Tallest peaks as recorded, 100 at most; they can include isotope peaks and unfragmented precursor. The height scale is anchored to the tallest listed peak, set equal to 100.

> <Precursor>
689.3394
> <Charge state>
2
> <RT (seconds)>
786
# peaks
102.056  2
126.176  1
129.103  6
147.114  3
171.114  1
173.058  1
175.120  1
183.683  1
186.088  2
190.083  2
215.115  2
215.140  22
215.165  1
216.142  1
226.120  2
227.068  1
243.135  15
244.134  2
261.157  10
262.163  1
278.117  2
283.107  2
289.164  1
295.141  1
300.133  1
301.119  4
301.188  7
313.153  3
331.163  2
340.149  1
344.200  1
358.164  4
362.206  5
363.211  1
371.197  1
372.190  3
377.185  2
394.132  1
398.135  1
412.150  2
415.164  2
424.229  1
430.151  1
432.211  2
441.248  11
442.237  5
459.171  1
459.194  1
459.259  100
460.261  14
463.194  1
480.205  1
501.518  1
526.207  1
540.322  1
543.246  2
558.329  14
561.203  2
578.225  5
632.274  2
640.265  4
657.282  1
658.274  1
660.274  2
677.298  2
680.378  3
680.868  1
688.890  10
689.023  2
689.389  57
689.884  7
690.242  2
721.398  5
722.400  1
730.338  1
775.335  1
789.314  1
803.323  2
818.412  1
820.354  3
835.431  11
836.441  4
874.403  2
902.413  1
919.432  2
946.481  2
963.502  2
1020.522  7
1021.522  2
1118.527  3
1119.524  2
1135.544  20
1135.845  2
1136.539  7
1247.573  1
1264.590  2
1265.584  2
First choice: LEDGQNYVPTNK (99%)
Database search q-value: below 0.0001; Source protein: 5TM C-terminal transporter carbon starvation CstA (DEACI_1102, A0A8S0W7A3); Protein's organism: Acididesulfobacillus acetoxydans; Observed mass: 1376.664 Da
What each peak is:
147.114,y1
261.157,y2
362.206,y3
459.259,y4
558.329,y5
721.398,y6
835.431,y7
963.502,y8
1020.522,y9
1135.544,y10
1264.590,y11
243.135,b2
358.164,b3
543.246,b5
657.282,b6
820.354,b7
919.432,b8
129.103,y1-H2O
244.134,y2-NH3
344.200,y3-H2O
441.248,y4-H2O
442.237,y4-NH3
540.322,y5-H2O
818.412,y7-NH3
946.481,y8-NH3
1118.527,y10-NH3
1247.573,y11-NH3
340.149,b3-H2O
640.265,b6-NH3
803.323,b7-NH3
215.140,a2
173.058,int(DG)
186.088,int(GQ)
278.117,int(NY)
295.141,int(PTN-H2O)
300.133,int(GQN)
301.119,int(DGQ)
313.153,int(PTN)
377.185,int(NYV)
463.194,int(GQNY)
102.056,immonium E
216.142,a2 isotope
262.163,y2 isotope
363.211,y3 isotope
460.261,y4 isotope
722.400,y6 isotope
836.441,y7 isotope
1021.522,y9 isotope
1119.524,y10-NH3 isotope
1136.539,y10 isotope
1265.584,y11 isotope

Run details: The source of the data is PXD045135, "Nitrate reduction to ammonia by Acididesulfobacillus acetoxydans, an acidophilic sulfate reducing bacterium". The biological material was derived from Acididesulfobacillus acetoxydans. Sample details: strain: DSM 29876; material: cells; medium: anoxic basal medium with glycerol and yeast extract; time: mid-exponential phase; treatment: nitrate as electron acceptor (20 mM nitrate). Proteolytic enzyme: trypsin. Data were collected with HCD fragmentation on Orbitrap Exploris 480.